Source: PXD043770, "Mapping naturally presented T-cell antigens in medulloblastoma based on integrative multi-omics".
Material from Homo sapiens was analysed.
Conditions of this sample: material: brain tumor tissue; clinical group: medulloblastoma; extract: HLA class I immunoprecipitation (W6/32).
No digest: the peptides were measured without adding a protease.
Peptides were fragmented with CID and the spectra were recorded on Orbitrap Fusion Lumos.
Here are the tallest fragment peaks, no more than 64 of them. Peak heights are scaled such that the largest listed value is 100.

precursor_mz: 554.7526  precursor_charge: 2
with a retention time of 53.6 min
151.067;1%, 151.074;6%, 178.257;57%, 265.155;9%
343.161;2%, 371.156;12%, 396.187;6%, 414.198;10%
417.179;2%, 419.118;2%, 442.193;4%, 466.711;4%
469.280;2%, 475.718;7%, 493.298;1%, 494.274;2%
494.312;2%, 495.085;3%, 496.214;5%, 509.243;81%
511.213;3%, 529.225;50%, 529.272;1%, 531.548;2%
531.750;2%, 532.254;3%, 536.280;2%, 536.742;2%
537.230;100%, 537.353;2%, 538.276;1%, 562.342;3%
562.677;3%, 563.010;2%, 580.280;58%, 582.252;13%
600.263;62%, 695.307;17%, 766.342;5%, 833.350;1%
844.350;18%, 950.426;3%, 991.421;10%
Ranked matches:
  SAPSADAPM(ox)FV (confidence 0.99)
Chemical formula: C48H73N11O17S; Share of listed intensity explained: 62%; Backbone bonds with an ion: 7 of 10; Source protein: Glyceraldehyde-3-phosphate dehydrogenase (GAPDH, P04406); Residues: 122-132; Organism: Homo sapiens; Measured neutral mass: 1107.491 Da
Fragment matches:
y2	265.16
y4	509.24
y5	580.28
y6	695.31
y7	766.34
y9	950.43
b4	343.16
b5	414.20
b6	529.23
b7	600.26
b9	844.35
b10	991.42
b5-H2O	396.19
b6-H2O	511.21
b7-H2O	582.25
internal PSAD	371.16
internal PSADA	442.19